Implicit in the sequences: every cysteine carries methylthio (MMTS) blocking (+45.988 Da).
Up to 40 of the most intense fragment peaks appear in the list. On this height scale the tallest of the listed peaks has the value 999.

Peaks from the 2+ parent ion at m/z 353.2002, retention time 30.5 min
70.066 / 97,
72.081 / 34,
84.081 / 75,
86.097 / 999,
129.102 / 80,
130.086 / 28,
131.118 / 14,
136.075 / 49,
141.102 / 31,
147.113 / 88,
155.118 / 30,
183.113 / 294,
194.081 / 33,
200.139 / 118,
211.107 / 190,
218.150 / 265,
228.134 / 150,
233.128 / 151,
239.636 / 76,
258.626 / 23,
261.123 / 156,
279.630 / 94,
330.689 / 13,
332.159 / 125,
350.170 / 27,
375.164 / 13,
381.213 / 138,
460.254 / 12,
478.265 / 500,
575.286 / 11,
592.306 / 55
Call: unidentified
Precursor neutral mass: 704.386 Da

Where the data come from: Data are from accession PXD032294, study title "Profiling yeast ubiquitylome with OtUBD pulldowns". The sample originates from Saccharomyces cerevisiae. The sample: material: whole cell lysate, affinity pulldown eluate; medium: YPD; time: mid-exponential phase. Proteolytic enzyme: trypsin. The experiment used Q Exactive as its mass spectrometer.